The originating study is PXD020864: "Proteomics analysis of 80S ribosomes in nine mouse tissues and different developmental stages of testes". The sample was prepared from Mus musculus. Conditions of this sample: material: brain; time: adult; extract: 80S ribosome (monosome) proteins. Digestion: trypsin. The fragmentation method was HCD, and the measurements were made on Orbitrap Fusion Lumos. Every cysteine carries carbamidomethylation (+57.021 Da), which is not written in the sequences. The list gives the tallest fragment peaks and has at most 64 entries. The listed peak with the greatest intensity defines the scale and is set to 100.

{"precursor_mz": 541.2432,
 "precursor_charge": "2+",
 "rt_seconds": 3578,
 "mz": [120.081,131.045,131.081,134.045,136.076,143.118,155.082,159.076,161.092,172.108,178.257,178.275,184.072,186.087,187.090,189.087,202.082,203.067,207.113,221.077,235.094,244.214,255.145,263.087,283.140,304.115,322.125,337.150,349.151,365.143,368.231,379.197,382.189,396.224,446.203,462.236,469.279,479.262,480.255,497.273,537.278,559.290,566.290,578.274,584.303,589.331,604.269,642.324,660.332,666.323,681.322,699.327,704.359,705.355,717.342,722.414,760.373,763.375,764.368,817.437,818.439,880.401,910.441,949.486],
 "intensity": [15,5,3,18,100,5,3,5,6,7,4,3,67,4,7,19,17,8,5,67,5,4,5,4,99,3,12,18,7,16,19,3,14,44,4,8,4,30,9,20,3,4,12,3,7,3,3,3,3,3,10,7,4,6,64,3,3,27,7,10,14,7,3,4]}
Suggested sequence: unassigned